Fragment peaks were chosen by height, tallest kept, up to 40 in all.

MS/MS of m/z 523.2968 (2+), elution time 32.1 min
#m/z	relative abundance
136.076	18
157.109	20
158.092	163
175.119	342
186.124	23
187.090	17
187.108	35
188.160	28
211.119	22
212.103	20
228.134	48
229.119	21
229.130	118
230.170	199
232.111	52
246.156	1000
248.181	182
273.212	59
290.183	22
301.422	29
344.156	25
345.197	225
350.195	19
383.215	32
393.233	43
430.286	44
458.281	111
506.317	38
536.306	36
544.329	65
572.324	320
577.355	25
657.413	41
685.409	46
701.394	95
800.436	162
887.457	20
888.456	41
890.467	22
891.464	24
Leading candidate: [TMT6plex]-DLNIDAR
Match probability: 0.99
Calculated mass: 1044.5767 Da
Intensity explained: 79%
Cleavages seen: 6 of 6
Protein: WD repeat-containing protein 81 (Wdr81, Q5ND34)
Observed mass: 1044.579 Da
Residues the ladder does not order: none
Peak labels: 157.109 [y(1)-H2O], 158.092 [y(1)-NH3], 175.119 [y(1)], 228.134 [int. LN], 229.119 [int. ID], 229.130 [y(2)-NH3], 230.170 [intact tag], 246.156 [y(2)], 344.156 [y(3)-NH3], 345.197 [b(1)], 430.286 [a(2)], 458.281 [b(2)], 544.329 [a(3)], 572.324 [b(3)], 657.413 [a(4)], 685.409 [b(4)], 701.394 [y(6)], 800.436 [b(5)]

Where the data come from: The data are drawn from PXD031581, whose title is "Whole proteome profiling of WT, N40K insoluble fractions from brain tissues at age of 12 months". Sampled organism(s): Mus musculus. Sample details: run type: fraction series; material: hippocampus; time: 12 months of age; extract: RIPA-insoluble fraction (8 M urea, 2% SDS); tmt mix: wild type and N40K transgenic; fraction: 30. Digestion of the proteins employed trypsin. MS2 spectra: HCD, acquired on Q Exactive HF.